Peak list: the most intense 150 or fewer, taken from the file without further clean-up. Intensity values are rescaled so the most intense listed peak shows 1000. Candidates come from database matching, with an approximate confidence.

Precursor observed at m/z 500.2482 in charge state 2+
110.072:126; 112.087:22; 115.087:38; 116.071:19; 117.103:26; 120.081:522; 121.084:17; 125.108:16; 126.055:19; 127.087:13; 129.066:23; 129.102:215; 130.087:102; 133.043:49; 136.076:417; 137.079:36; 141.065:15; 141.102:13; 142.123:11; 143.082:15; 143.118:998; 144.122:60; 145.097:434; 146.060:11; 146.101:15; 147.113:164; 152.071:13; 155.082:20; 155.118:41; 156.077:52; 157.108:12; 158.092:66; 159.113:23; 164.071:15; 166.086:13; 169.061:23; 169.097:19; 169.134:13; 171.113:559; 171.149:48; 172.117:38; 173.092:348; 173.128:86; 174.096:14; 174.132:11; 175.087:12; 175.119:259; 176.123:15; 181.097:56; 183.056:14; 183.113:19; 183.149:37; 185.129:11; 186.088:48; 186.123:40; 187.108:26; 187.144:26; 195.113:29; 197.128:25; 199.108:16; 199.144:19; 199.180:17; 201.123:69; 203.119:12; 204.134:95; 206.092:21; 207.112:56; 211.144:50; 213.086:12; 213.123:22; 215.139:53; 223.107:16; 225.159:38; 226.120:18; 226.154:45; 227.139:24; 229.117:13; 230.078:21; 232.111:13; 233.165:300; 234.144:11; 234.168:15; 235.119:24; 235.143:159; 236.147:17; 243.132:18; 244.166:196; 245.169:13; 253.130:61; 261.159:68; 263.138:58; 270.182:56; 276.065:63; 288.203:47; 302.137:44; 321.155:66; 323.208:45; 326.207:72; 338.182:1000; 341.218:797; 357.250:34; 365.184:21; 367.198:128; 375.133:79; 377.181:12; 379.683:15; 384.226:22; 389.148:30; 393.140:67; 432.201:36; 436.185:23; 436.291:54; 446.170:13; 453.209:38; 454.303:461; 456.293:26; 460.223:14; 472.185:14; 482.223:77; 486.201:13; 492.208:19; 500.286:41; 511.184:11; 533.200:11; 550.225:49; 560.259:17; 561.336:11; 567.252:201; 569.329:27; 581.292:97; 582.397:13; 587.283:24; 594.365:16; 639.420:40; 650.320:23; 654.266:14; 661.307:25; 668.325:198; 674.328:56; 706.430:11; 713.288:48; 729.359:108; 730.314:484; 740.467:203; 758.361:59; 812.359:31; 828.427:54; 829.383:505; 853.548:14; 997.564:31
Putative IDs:
  AVVYNDYR | firm
Chemical formula: C45H66N12O14; Mass error: -0.3 ppm; Share of listed intensity explained: 40%; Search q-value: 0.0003; Measured neutral mass: 998.482 Da
Interpreted peaks: 112.09 = imm. R-NH3 | 136.08 = imm. Y | 137.08 = imm. Y iso1 | 143.12 = a2 | 144.12 = a2 iso1 | 157.11 = y1-H2O | 158.09 = y1-NH3 | 171.11 = b2 | 172.12 = b2 iso1 | 175.12 = y1 | 176.12 = y1 iso1 | 270.18 = b3 | 321.16 = y2-NH3 | 338.18 = y2 | 377.18 = int(VYN) | 393.14 = int(YND) | 436.19 = y3-NH3 | 453.21 = y3 | 492.21 = int(VYND) | 550.23 = y4-NH3 | 567.25 = y4 | 713.29 = y5-NH3 | 730.31 = y5 | 812.36 = y6-NH3 | 829.38 = y6

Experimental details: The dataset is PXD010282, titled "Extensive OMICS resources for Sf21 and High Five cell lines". Species listed for the study: Spodoptera frugiperda and Trichoplusia ni. Experimental condition: strain: Sf21; material: cells; extract: tryptic peptides, high pH reversed-phase prefractionated; method: MaxQuant Andromeda peak list, HCD FTMS. Digested with trypsin. Fragments with a clear isotope pattern were recalculated as singly charged ions.